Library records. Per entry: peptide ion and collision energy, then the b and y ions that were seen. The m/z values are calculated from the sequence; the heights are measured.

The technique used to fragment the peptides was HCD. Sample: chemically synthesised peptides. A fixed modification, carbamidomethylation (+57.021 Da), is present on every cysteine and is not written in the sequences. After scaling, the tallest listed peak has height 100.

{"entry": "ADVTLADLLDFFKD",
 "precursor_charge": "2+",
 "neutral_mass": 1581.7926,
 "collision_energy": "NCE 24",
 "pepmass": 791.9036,
 "ms2": [[187.071, 10, "b2"], [262.140, 30, "y2"], [286.140, 20, "b3"], [387.187, 30, "b4"], [409.208, 17, "y3"], [500.271, 18, "b5"], [556.277, 15, "y4"], [571.309, 10, "b6"], [671.304, 27, "y5"], [686.336, 8, "b7"], [784.388, 19, "y6"], [799.420, 9, "b8"], [897.472, 15, "y7"], [1012.499, 53, "y8"], [1027.531, 7, "b10"], [1083.536, 100, "y9"], [1196.620, 37, "y10"], [1297.667, 50, "y11"]]}

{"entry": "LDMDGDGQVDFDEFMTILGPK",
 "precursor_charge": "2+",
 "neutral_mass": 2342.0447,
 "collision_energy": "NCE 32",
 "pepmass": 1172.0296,
 "ms2": [[147.113, 17, "y1"], [229.118, 50, "b2"], [244.166, 49, "y2"], [301.187, 97, "y3"], [360.159, 6, "b3"], [414.271, 97, "y4"], [475.186, 20, "b4"], [527.355, 35, "y5"], [532.207, 8, "b5"], [628.403, 40, "y6"], [647.234, 21, "b6"], [704.256, 7, "b7"], [759.443, 28, "y7"], [906.512, 25, "y8"], [931.383, 7, "b9"], [1035.554, 27, "y9"], [1046.410, 3, "b10"], [1150.581, 43, "y10"], [1297.650, 38, "y11"], [1412.677, 100, "y12"], [1511.745, 54, "y13"], [1639.804, 6, "y14"], [1696.825, 18, "y15"], [1868.874, 8, "y17"]]}

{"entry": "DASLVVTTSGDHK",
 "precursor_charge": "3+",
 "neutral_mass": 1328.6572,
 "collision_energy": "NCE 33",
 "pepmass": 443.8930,
 "ms2": [[147.113, 73, "y1"], [187.071, 78, "b2"], [200.103, 10, "y3++"], [272.130, 8, "y5++"], [274.103, 27, "b3"], [284.172, 78, "y2"], [322.654, 4, "y6++"], [373.177, 12, "y7++"], [387.187, 18, "b4"], [399.199, 7, "y3"], [422.712, 12, "y8++"], [456.220, 21, "y4"], [486.256, 23, "b5"], [543.252, 56, "y5"], [585.324, 5, "b6"], [644.300, 61, "y6"], [745.348, 100, "y7"], [787.420, 11, "b8"], [844.416, 58, "y8"], [943.484, 23, "y9"]]}

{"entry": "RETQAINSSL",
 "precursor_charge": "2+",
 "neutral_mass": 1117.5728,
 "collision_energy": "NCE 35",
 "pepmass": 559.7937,
 "ms2": [[132.102, 20, "y1"], [219.134, 28, "y2"], [286.151, 3, "b2"], [293.651, 9, "b5++"], [306.166, 3, "y3"], [350.193, 3, "b6++"], [387.199, 3, "b3"], [407.214, 1, "b7++"], [420.209, 2, "y4"], [450.730, 7, "b8++"], [515.257, 26, "b4"], [586.294, 100, "b5"], [699.378, 70, "b6"], [813.421, 44, "b7"], [900.453, 18, "b8"], [987.485, 9, "b9"]]}

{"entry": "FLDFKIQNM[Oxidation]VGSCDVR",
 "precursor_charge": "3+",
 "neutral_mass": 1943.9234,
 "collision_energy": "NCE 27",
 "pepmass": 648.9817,
 "ms2": [[175.119, 5, "y1"], [261.160, 33, "b2"], [274.187, 38, "y2"], [275.126, 1, "y4++"], [318.642, 1, "y5++"], [347.153, 1, "y6++"], [376.187, 14, "b3"], [389.214, 2, "y3"], [396.687, 1, "y7++"], [470.205, 2, "y8++"], [503.771, 5, "b8++"], [523.255, 1, "b4"], [527.226, 2, "y9++"], [549.245, 5, "y4"], [577.289, 12, "b9++"], [591.255, 1, "y10++"], [636.277, 11, "y5"], [647.798, 1, "y11++"], [651.350, 2, "b5"], [693.298, 75, "y6"], [711.845, 12, "y12++"], [764.434, 3, "b6"], [785.379, 24, "y13++"], [792.367, 26, "y7"], [836.379, 1, "b14++"], [842.893, 100, "y14++"], [892.493, 4, "b7"], [899.435, 18, "y15++"], [939.402, 4, "y8"], [1006.536, 5, "b8"], [1053.445, 6, "y9"], [1153.571, 2, "b9"], [1181.504, 8, "y10"], [1252.639, 1, "b10"], [1294.588, 5, "y11"]]}

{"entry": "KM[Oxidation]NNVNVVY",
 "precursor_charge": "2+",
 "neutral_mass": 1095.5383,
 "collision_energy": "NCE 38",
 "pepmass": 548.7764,
 "ms2": [[182.081, 87, "y1"], [281.150, 24, "y2"], [302.150, 14, "b5++"], [359.171, 12, "b6++"], [408.705, 14, "b7++"], [504.223, 42, "b4"], [603.292, 53, "b5"], [717.335, 100, "b6"], [816.403, 54, "b7"], [915.472, 5, "b8"]]}

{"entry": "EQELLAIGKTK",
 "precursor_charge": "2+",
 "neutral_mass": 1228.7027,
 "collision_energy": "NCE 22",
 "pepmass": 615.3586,
 "ms2": [[147.113, 15, "y1"], [248.160, 16, "y2"], [258.108, 42, "b2"], [376.255, 4, "y3"], [387.151, 30, "b3"], [422.287, 8, "y8++"], [433.277, 66, "y4"], [486.808, 12, "y9++"], [500.235, 16, "b4"], [546.361, 41, "y5"], [550.837, 22, "y10++"], [613.319, 18, "b5"], [617.398, 100, "y6"], [684.356, 18, "b6"], [730.482, 62, "y7"], [797.440, 14, "b7"], [843.566, 35, "y8"], [972.609, 69, "y9"], [1083.604, 10, "b10"]]}

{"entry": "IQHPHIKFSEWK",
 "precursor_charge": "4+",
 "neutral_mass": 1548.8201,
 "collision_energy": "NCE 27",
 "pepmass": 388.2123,
 "ms2": [[147.113, 35, "y1"], [242.150, 21, "b2"], [333.192, 56, "y2"], [348.671, 7, "y5++"], [379.209, 38, "b3"], [391.213, 66, "y9+++"], [412.719, 11, "y6++"], [436.900, 57, "y10+++"], [462.235, 6, "y3"], [469.261, 15, "y7++"], [476.262, 12, "b4"], [479.586, 33, "y11+++"], [537.790, 27, "y8++"], [549.267, 19, "y4"], [586.317, 100, "y9++"], [696.335, 30, "y5"], [824.430, 12, "y6"], [937.514, 5, "y7"]]}

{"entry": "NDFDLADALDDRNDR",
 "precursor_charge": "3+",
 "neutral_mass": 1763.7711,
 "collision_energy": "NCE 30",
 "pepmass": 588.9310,
 "ms2": [[175.119, 17, "y1"], [230.077, 32, "b2"], [280.649, 8, "y4++"], [338.162, 17, "y5++"], [377.146, 9, "b3"], [395.676, 2, "y6++"], [404.189, 1, "y3"], [452.218, 3, "y7++"], [487.736, 49, "y8++"], [492.173, 4, "b4"], [545.250, 28, "y9++"], [560.290, 4, "y4"], [580.768, 68, "y10++"], [605.257, 1, "b5"], [637.310, 71, "y11++"], [675.317, 4, "y5"], [694.824, 100, "y12++"], [768.358, 94, "y13++"], [825.871, 20, "y14++"], [1361.597, 2, "b12"]]}

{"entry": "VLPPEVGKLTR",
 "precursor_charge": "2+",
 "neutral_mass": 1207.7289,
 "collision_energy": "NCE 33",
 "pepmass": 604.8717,
 "ms2": [[175.119, 3, "y1"], [213.160, 3, "b2"], [276.167, 1, "y2"], [287.687, 1, "y5++"], [389.251, 1, "y3"], [401.743, 1, "y7++"], [450.269, 20, "y8++"], [498.795, 100, "y9++"], [555.338, 1, "y10++"], [574.367, 3, "y5"], [673.436, 3, "y6"], [802.478, 2, "y7"], [899.531, 11, "y8"], [996.584, 11, "y9"]]}

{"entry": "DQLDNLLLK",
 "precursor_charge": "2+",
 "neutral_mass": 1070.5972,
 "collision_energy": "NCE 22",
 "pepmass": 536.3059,
 "ms2": [[147.113, 12, "y1"], [244.093, 76, "b2"], [260.197, 13, "y2"], [357.177, 12, "b3"], [373.281, 6, "y3"], [414.763, 1, "y7++"], [472.204, 2, "b4"], [478.792, 4, "y8++"], [486.365, 3, "y4"], [586.247, 1, "b5"], [600.408, 8, "y5"], [699.331, 3, "b6"], [715.435, 49, "y6"], [812.415, 4, "b7"], [828.519, 100, "y7"], [925.499, 4, "b8"]]}